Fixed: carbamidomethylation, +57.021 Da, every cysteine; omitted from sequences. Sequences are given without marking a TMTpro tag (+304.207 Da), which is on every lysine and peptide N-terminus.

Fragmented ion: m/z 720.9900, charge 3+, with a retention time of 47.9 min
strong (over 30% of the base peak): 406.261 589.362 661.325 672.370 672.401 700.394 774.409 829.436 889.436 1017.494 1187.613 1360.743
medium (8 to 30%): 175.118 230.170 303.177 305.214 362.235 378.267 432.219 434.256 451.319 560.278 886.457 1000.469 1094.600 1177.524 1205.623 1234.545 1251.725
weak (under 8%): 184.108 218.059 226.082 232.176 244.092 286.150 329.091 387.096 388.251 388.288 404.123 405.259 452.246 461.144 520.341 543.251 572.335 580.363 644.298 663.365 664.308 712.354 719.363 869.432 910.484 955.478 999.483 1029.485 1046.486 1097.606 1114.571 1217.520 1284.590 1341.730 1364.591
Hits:
1. TPS(ph)QEGCQDLTQEQR, probability 95%
Modifications: phosphorylation on S3; Formula: C77[13C]7H139N24[15N]2O36PS; Theoretical neutral mass: 2159.9479 Da; Precursor error: +0.1 ppm; Share of listed intensity explained: 57%; Source protein: Peroxisomal ATPase PEX1 (Pex1, Q5BL07); Residues: 1180-1194; Protein's organism: Mus musculus; Measured neutral mass: 2159.948 Da; Residues whose order the peaks leave open: P2-E5
Assignments: 175.118 = y1; 303.177 = y2; 432.219 = y3; 560.278 = y4; 661.325 = y5; 774.409 = y6; 889.436 = y7; 1017.494 = y8; 1177.524 = y9; 1234.545 = y10; 406.261 = b1; 286.150 = y2-NH3; 543.251 = y4-NH3; 644.298 = y5-NH3; 999.483 = y8-H2O; 1000.469 = y8-NH3; 1217.520 = y10-NH3; 572.335 = b3-H3PO4; 700.394 = b4-H3PO4; 829.436 = b5-H3PO4; 886.457 = b6-H3PO4; 1046.486 = b7-H3PO4; 378.267 = a1; 218.059 = internal-GC; 244.092 = internal-QD; 404.123 = internal-CQD; 461.144 = internal-GCQD; 305.214 = intact tag

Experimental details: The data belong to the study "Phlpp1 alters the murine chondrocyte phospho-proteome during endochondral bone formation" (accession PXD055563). Taxon: Mus musculus. Conditions of this sample: material: chondrocytes; extract: phosphopeptide enriched (Fe-NTA); fraction: 11. Cleaved with trypsin. The mass spectrometer used for acquisition was Orbitrap Fusion Lumos.